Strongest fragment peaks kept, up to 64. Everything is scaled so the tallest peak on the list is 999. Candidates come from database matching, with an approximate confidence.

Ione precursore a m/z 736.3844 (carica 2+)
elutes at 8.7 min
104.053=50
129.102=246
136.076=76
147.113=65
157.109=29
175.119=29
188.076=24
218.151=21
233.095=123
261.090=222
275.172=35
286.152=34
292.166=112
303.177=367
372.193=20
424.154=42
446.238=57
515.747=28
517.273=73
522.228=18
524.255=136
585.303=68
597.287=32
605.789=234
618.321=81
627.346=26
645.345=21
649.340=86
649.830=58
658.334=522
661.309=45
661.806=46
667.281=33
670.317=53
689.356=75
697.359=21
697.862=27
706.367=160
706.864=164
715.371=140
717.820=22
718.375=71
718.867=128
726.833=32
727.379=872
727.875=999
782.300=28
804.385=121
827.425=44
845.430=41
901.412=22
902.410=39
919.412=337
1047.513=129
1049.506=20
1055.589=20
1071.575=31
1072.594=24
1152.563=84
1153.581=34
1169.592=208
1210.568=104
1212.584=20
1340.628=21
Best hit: REVIEAERADQR
Reliability: 0.99
Other candidates: n/a
Backbone bonds with an ion: 6 of 11 | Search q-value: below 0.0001 | Species: Akkermansia muciniphila | Observed mass: 1470.754 Da | Order not shown by the fragments: V3-E5, A6-E7, R8-D10
Identified fragments:
727.875  precursor-17^2
727.379  precursor-18^2
658.334  y11^2
303.177  y2
1169.592  b10
1152.563  b10-17
585.303  b10^2
649.830  y11-17^2
827.425  b7
845.430  y7
286.152  b2
157.109  y1-18
175.119  y1
627.346  b5
645.345  y5
Probable second peptide in the scan: MEYKDDATAGNGAK, 2+, precursor 735.83. Ions: y1 147.113, y2 218.151, b2 261.090, y3 275.172, b3 424.154, y5 446.238, y6 517.273, y7 618.321, y8 689.356, b6 782.300, y9 804.385, y10 919.412, y11 1047.513, y12 1210.568

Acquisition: organism=Akkermansia muciniphila ATCC BAA-835. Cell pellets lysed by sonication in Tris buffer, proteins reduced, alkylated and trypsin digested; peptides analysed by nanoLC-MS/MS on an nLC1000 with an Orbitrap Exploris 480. Sample conditions: strain: MucT (ATCC BAA-835); material: cells; medium: basal medium; treatment: vehicle control; time: 12 h. Digestion of the proteins employed trypsin. Instrument = Orbitrap Exploris 480; fragmentation = HCD.